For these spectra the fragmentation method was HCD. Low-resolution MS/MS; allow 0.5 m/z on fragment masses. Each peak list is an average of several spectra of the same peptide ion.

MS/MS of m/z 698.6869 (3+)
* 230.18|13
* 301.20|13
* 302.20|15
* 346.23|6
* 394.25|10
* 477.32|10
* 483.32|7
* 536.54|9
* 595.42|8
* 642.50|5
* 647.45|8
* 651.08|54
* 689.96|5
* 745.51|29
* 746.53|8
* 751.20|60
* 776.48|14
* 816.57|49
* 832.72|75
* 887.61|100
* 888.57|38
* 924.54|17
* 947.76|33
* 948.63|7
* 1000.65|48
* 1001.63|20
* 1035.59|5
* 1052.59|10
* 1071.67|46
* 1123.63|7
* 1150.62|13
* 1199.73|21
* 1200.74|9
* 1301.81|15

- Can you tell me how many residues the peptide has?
  It has 19 residues.

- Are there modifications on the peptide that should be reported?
  No.

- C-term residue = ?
  Arginine, written R.

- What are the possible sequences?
  1. AETEYTVTQAIAAQEANKR (prob. 99%)

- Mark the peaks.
  y8: 887.61
y15^2+: 832.72
y14^2+: 751.20
y12^2+: 651.08
y7: 816.57
y9: 1000.65
y10: 1071.67
y8 isotope: 888.57
y17^2+: 947.76
y6: 745.51
y11: 1199.73
y9 isotope: 1001.63
b3: 302.20
b7-H2O: 776.48
y11 isotope: 1200.74
y10^2+: 536.54
y6 isotope: 746.53
b11-H2O^2+: 595.42

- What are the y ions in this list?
  y6, y7, y8, y9, y10, y11, y12, y14, y15 and y17.